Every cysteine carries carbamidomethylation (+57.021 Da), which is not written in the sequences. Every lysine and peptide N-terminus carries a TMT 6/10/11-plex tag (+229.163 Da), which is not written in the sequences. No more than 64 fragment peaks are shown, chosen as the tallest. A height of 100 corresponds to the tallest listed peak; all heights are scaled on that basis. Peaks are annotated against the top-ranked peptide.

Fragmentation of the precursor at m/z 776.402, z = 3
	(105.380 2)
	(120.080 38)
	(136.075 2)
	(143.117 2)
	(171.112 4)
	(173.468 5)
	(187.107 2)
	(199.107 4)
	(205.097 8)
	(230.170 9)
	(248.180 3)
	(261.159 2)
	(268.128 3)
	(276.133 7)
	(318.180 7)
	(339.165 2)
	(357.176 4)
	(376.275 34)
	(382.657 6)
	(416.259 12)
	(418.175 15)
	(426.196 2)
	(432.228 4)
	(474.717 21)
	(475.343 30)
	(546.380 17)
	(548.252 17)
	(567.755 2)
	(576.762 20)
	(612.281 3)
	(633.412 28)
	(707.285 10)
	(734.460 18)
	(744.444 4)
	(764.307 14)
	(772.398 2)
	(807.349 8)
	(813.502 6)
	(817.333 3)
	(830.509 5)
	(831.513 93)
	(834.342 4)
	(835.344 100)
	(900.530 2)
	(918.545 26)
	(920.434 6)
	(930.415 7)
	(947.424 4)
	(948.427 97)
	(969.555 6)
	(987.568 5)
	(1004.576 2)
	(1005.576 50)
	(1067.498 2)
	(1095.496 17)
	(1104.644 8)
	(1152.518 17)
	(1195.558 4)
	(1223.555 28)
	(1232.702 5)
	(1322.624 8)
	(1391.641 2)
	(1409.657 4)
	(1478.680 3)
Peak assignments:
* 376.275 = y1 +K
* 475.343 = y2 +V
* 546.380 = y3 +A
* 633.412 = y4 +S
* 734.460 = y5 +T
* 831.513 = y6 +P
* 416.259 = y6 2+
* 918.545 = y7 +S
* 1005.576 = y8 +S
* 1104.644 = y9 +V
* 1232.702 = y11 +GA
* 432.228 = b2 +SD
* 707.285 = b4 +CD
* 764.307 = b5 +G
* 835.344 = b6 +A
* 948.427 = b7 +L
* 1095.496 = b8 +F
* 1152.518 = b9 +G
* 1223.555 = b10 +A
* 1322.624 = b11 +V
* 1409.657 = b12 +S
* 813.502 = y6-H2O
* 900.530 = y7-H2O
* 987.568 = y8-H2O
* 817.333 = b6-H2O
* 930.415 = b7-H2O
* 1391.641 = b12-H2O
* 1478.680 = b13-H2O
* 807.349 = a6
* 920.434 = a7
* 1067.498 = a8
* 1195.558 = a10
* 143.117 = internal AV-CO
* 171.112 = internal AV
* 187.107 = internal VS
* 199.107 = internal PT
* 205.097 = internal FG
* 261.159 = internal LF
* 276.133 = internal FGA
* 318.180 = internal LFG
* 357.176 = internal DGAL
* 120.080 = immonium F
* 230.170 = intact tag
Candidate peptides:
#1 SDCDGALFGAVSSPTSAVK: very high, 99%
Chemical formula: C94[13C]8H165N23[15N]2O34S
Calculated mass: 2326.1881 Da
Intensity explained: 85%
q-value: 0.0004
Order not shown by the fragments: S1-D2, C3-D4

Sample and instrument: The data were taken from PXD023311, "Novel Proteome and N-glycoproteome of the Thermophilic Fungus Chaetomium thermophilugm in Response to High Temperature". The sample was taken from Thermochaetoides thermophila. Sample details: strain: CGMCC 3.17990; material: mycelium; medium: CCM medium; time: 3 days growth; temperature: 30, 50 and 55 °C mixed in one TMT set; fraction: 2. Proteolysis was carried out with trypsin. The measurements used Q Exactive Plus as the mass spectrometer and HCD for fragmentation.